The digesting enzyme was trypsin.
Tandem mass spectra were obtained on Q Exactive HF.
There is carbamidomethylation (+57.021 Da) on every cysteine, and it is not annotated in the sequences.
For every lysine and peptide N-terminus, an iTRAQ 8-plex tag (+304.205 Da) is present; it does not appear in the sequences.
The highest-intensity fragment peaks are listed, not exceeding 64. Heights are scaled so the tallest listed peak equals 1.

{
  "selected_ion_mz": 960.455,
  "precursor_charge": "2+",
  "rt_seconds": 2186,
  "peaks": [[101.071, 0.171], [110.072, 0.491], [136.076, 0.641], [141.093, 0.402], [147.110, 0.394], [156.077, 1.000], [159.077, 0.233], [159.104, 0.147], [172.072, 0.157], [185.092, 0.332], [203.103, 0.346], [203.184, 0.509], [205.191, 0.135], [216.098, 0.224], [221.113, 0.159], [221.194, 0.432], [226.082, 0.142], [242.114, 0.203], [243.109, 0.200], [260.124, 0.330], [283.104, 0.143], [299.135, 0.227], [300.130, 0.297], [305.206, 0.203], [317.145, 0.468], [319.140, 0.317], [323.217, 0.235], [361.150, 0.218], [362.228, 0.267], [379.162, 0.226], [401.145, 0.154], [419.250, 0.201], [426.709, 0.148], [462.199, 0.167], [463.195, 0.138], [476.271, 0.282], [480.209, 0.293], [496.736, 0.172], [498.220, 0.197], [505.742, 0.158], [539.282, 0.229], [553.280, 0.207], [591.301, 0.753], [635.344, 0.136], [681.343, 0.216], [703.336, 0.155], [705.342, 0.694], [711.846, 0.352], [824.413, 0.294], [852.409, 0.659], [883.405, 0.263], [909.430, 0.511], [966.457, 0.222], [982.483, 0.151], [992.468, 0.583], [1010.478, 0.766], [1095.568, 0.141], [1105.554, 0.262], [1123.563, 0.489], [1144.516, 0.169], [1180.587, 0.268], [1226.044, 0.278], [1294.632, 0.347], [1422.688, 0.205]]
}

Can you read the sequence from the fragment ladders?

The uncharged mass of the precursor at m/z 960.455 (2+) is 1918.895 Da.

b series (read from the N-terminus; start 1.007, a proton):
b1 362.228: +361.221 = G with the terminal +304.21
b2 476.271: +114.043 = N
b3 591.301: +115.030 = D
b4 705.342: +114.041 = N
b5 852.409: +147.067 = F
b6 909.430: +57.021 = G
b7 1010.478: +101.048 = T
b8 1123.563: +113.085 = L/I
b9 1180.587: +57.024 = G
b10 1294.632: +114.045 = N
b11 1422.688: +128.056 = Q
Mass difference, last b ion to MH+ minus H2O: 479.20 = a gap (residues unknown)

These steps get as far as GNDNFGTLGNQ<479.20>, leaving the gaps open. L = Leu or Ile.

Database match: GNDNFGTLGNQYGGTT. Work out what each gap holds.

479.20: YGGTT, 479.202 by calculation
The peptide's calculated mass is 1918.896 Da.

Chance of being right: 99%
Labelled peaks:
221.113	y(2)
498.220	y(5)
362.228	b(1)
476.271	b(2)
591.301	b(3)
705.342	b(4)
852.409	b(5)
909.430	b(6)
1010.478	b(7)
1123.563	b(8)
1180.587	b(9)
1294.632	b(10)
1422.688	b(11)
203.103	y(2)-H2O
260.124	y(3)-H2O
317.145	y(4)-H2O
480.209	y(5)-H2O
992.468	b(7)-H2O
1105.554	b(8)-H2O
824.413	a(5)
982.483	a(7)
1095.568	a(8)
159.077	internal GT
172.072	internal GN
216.098	internal GGT
243.109	internal NQ
300.130	internal GNQ
319.140	internal NFG
379.162	internal YGGT
463.195	internal GNQY
101.071	Imm-Q
136.076	Imm-Y